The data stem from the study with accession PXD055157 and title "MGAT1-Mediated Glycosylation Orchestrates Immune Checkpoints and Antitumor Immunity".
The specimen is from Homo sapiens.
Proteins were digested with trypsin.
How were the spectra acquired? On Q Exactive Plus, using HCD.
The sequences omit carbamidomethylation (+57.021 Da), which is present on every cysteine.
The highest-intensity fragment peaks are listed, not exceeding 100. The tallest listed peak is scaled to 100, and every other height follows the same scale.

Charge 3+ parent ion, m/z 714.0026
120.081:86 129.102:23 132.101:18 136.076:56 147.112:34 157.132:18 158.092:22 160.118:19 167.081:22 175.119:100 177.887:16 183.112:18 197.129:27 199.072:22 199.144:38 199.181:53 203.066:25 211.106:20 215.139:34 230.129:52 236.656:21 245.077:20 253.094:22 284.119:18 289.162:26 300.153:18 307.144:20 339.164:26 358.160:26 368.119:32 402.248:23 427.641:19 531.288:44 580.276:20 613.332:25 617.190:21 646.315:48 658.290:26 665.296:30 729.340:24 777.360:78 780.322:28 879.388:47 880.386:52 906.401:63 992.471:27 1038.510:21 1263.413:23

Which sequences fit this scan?
DPTVHDDVLELEMDELNR
ID confidence: secure
Alternative assignments: none in contention

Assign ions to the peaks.
175.119 -> y1; 289.162 -> y2; 402.248 -> y3; 531.288 -> y4; 646.315 -> y5; 777.360 -> y6; 906.401 -> y7; 665.296 -> b6; 780.322 -> b7; 879.388 -> b8; 992.471 -> b9; 158.092 -> y1-NH3; 729.340 -> y12-H2O²⁺; 358.160 -> int. DEL; 368.119 -> int. HDD; 880.386 -> b8+i